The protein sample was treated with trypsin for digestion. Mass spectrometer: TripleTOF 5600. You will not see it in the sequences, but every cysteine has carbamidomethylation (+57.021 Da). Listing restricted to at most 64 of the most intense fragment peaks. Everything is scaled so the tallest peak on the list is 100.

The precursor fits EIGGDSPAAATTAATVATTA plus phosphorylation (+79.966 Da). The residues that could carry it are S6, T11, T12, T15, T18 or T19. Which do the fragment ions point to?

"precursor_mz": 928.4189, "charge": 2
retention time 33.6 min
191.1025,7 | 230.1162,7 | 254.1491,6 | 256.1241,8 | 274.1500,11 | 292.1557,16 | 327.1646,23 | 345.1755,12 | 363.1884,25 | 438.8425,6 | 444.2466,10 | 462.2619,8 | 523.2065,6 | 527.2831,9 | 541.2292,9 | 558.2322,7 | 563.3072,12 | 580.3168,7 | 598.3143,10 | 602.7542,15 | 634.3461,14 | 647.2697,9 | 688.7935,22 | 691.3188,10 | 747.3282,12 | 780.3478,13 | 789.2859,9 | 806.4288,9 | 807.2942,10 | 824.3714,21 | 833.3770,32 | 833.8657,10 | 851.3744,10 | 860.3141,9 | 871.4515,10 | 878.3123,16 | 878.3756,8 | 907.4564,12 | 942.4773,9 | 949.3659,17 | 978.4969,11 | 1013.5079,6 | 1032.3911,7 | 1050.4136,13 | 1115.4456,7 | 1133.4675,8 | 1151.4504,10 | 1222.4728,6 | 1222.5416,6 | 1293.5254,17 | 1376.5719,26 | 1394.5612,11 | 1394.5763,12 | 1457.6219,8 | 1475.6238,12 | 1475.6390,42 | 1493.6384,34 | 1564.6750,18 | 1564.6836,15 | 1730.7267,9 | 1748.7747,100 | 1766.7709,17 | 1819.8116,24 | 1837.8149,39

On the basis of b9 at 878.3123, y10 at 907.4564 and b10 at 949.3659, the site that fits is S6, not T11. The ions b9 at 878.3123, b10 at 949.3659 and b11 at 1050.4136 fit S6 and not T12. The fragment evidence, b9 at 878.3123, b10 at 949.3659 and b14 at 1293.5254, agrees with S6 but not with T15. So it is S6: EIGGDS(+79.97)PAAATTAATVATTA.

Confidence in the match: very strong
Marked peaks: y2 at 191.1025; y3 at 292.1557; y4 at 363.1884; y5 at 462.2619; y6 at 563.3072; y7 at 634.3461; y9 at 806.4288; y10 at 907.4564; y11 at 978.4969; b8 at 807.2942; b9 at 878.3123; b10 at 949.3659; b11 at 1050.4136; b12 at 1151.4504; b14 at 1293.5254; b15 at 1394.5763; b16 at 1493.6384; b17 at 1564.6836; b19 at 1766.7709; y4-H2O at 345.1755; y5-H2O at 444.2466; b6-H3PO4 at 541.2292; b8-H2O at 789.2859; b9-H3PO4 at 780.3478; b9-H2O at 860.3141; b10-H3PO4 at 851.3744; b11-H2O at 1032.3911; b12-H2O at 1133.4675; b15-H2O at 1376.5719; b16-H2O at 1475.6390; b19-H2O at 1748.7747